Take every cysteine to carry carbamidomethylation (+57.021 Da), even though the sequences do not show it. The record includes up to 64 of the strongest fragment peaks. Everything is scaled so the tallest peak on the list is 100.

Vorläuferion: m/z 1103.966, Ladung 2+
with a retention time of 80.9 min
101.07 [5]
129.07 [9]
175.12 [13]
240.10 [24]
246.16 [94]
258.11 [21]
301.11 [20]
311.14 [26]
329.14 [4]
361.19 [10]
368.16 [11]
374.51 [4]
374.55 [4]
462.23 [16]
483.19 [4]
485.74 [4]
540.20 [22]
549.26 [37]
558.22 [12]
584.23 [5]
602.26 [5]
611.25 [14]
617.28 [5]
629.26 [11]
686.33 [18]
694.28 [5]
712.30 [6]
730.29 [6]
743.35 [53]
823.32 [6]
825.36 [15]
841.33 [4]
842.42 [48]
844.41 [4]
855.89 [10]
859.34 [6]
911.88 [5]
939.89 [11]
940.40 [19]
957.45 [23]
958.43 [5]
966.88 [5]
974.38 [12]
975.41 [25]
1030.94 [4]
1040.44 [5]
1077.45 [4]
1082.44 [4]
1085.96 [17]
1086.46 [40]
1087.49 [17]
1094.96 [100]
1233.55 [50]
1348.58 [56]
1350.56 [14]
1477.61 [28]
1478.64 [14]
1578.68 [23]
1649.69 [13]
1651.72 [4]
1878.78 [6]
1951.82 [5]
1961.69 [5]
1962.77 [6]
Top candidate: EQAGGDATEN[Deamidated]FEDVGHSTDAR
P(correct): 0.99
Modified residues: deamidation on N10
Formula: C88H131N27O40
Calculated monoisotopic mass: 2205.9047 Da
Explained intensity: 85%
Protein match: Cytochrome b5 (CYB5A, P00167)
Position in protein: 53-73
Species: Homo sapiens
Measured neutral mass: 2205.917 Da
Interpreted peaks: immonium Q = 101.07 | internal-AG = 129.07 | y1 = 175.12 | b2-H2O = 240.10 | y2 = 246.16 | b2 = 258.11 | internal-AGGD = 301.11 | b3-H2O = 311.14 | b3 = 329.14 | y3 = 361.19 | b4-H2O = 368.16 | y4 = 462.23 | b6-H2O = 540.20 | y5 = 549.26 | b6 = 558.22 | b7-H2O = 611.25 | y11++ = 617.28 | b7 = 629.26 | y6 = 686.33 | b8-H2O = 712.30 | b8 = 730.29 | y7 = 743.35 | y15++ = 825.36 | b9-H2O = 841.33 | y8 = 842.42 | b9 = 859.34 | y18++ = 939.89 | y9-NH3 = 940.40 | y9 = 957.45 | y19-NH3++ = 966.88 | b10 = 974.38 | y19++ = 975.41 | y20-NH3++ = 1030.94 | y10 = 1086.46 | precursor-H2O++ = 1094.96 | y11 = 1233.55 | y12 = 1348.58 | y13 = 1477.61 | y14 = 1578.68 | y15 = 1649.69 | y18 = 1878.78

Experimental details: The sample comes from Homo sapiens. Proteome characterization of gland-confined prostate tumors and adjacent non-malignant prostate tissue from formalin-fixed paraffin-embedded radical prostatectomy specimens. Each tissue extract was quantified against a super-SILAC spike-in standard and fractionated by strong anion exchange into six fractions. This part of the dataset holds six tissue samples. Sample details: material: FFPE prostate tissue; extract: whole cell protein extract; method: super-SILAC spike-in, SAX fractionation, Q Exactive. The digestion used trypsin. Precursors were fragmented using HCD.